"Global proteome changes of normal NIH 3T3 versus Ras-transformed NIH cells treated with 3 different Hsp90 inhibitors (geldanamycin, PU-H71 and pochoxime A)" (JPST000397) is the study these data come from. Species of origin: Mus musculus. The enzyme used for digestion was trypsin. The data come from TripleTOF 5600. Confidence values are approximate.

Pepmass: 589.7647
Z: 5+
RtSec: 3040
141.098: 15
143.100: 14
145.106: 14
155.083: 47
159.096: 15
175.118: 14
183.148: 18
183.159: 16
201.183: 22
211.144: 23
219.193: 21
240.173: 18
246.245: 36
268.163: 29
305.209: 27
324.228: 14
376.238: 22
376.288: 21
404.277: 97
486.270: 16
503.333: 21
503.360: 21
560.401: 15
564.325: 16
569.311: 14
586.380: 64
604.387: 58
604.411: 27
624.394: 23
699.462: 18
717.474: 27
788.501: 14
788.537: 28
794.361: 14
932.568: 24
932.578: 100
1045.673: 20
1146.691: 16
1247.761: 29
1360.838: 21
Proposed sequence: (itraq8)-VVTIAPGLFATPLLTTLPEK(itraq8)VR
Match probability: 0.90
Other contenders: nothing close
PTMs: an iTRAQ 8-plex tag on the N-terminus and an iTRAQ 8-plex tag on K20
Monoisotopic mass: 2943.7986 Da
Precursor mass error: -3.9 ppm
Intensity explained: 61%
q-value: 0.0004
Organism: Mus musculus
Observed mass: 2943.787 Da
Stretches of unproven order: V2-T3, P6-L13, P18-V21
Annotation:
175.118 y1
183.148 internal-PL-CO
211.144 internal-PL
268.163 internal-PGL
305.209 cleaved tag
324.228 internal-PLL
376.288 a1
404.277 b1
486.270 internal-PGLFA
586.380 b3-H2O
604.387 b3
624.394 y8++
699.462 b4-H2O
717.474 b4
788.501 b5
932.578 y5
1045.673 y6
1146.691 y7
1247.761 y8
1360.838 y9